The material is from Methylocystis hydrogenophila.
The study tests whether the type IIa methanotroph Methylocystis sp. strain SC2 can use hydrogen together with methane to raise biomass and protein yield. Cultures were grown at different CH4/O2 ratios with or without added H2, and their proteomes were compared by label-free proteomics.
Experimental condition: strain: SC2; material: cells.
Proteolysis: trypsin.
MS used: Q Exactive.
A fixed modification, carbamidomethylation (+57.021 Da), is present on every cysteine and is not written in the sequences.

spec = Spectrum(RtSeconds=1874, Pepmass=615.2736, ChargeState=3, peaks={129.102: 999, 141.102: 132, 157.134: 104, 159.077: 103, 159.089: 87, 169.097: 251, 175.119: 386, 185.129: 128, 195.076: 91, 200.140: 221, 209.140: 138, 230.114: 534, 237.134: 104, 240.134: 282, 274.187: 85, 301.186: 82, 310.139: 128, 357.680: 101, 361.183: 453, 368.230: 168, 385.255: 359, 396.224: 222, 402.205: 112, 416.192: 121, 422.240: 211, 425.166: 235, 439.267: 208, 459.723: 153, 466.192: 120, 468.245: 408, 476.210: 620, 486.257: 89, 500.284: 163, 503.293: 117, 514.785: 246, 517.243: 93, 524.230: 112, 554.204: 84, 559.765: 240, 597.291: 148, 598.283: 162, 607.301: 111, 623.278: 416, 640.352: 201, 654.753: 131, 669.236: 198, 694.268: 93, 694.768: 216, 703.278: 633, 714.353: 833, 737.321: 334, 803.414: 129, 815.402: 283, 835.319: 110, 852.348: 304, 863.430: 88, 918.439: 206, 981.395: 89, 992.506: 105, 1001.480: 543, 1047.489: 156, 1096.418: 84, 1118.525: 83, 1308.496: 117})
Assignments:
175.119  y1 +R
361.183  y3 +AD
476.210  y4 +D
623.278  y5 +F
737.321  y6 +N
852.348  y7 +D
981.395  y8 +E
1096.418  y9 +D
1308.496  y11 +PD
654.753  y11^2+
703.278  y12^2+ +P
200.140  b2 +AK
368.230  b4 +PA
439.267  b5 +A
863.430  b9
835.319  y7-NH3
694.268  y12-H2O^2+
694.768  y12-NH3^2+
422.240  b5-NH3
240.134  int PAA
310.139  int PPD
425.166  int PPDD
669.236  int PPDDED
Top hit: AKPAAPPDDEDNFDADR (0.99)
Modifications: none
Calculated mass: 1842.8020 Da
Bonds covered: 12 of 16
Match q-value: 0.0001
Precursor neutral mass: 1842.799 Da
Order not fixed by the main ion series: A1-K2, P3-A4, P7-D8, A15-D16